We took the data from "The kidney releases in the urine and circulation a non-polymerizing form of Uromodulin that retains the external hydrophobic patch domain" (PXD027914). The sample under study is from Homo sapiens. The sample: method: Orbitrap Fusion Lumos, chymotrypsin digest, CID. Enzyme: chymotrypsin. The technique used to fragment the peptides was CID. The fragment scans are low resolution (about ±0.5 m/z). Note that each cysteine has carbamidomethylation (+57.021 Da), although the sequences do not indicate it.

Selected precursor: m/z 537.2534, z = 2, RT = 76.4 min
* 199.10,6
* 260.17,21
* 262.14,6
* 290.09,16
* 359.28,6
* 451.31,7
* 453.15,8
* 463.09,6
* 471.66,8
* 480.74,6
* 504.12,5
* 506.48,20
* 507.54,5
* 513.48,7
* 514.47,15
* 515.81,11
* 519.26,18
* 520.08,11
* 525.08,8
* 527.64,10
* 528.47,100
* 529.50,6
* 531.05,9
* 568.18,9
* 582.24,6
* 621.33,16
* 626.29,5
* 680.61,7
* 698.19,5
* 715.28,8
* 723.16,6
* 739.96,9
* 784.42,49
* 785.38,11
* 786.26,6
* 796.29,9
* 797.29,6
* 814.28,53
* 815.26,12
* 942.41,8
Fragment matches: 260.17 (y2 +KL), 359.28 (y3 +V), 506.48 (y4 +F), 621.33 (y5 +D), 784.42 (y6 +Y), 290.09 (b2 +CE), 453.15 (b3 +Y), 568.18 (b4 +D), 715.28 (b5 +F), 814.28 (b6 +V), 942.41 (b7 +K), 471.66 (b7(2+)), 698.19 (b5-17), 796.29 (b6-18), 262.14 (a2), 528.47 (precursor-18(2+)), 507.54 (y4 isotope), 785.38 (y6 isotope), 797.29 (b6-18 isotope), 815.26 (b6 isotope)
Rank 1: CEYDFVKL
P(correct): 99%
Molecular formula: C49H72N10O15S
Explained intensity: 70%
Backbone bonds with an ion: 6 of 7
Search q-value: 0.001
Protein match: Mannan-binding lectin serine protease 2 (MASP2, O00187)
Protein positions: 72-79
Species: Homo sapiens
Neutral mass: 1072.492 Da
Order not fixed by the main ion series: C1-E2